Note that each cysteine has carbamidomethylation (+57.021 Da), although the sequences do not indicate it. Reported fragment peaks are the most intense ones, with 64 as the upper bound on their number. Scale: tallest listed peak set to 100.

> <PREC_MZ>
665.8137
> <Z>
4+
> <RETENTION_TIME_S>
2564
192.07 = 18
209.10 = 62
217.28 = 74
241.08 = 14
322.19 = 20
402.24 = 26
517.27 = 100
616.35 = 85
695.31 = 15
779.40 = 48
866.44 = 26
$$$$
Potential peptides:
1. AHLEEDAGKNTHGVDGYSYVDLNR - 90%
PTMs: none
Formula: C113H170N34O41
Calculated monoisotopic mass: 2659.2263 Da
Explained intensity: 78%
Cleavages seen: 8 of 23
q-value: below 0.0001
From protein: Aspartyl/glutamyl-tRNA(Asn/Gln) amidotransferase subunit B (gatB, A0AAX1K3D7)
Location: 122-145
Protein's organism: Streptococcus mutans
Peak identities:
402.24	y3
517.27	y4
616.35	y5
779.40	y6
866.44	y7
209.10	b2
322.19	b3
695.31	b6

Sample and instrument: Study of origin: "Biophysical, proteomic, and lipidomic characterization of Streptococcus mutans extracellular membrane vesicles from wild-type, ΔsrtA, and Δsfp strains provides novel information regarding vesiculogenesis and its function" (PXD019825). The sample originates from Streptococcus mutans serotype C. The sample: material: cytoplasmic membrane; medium: Terleckyj defined medium; genotype: srtA deletion. The sample was digested using trypsin. MS used: Q Exactive HF.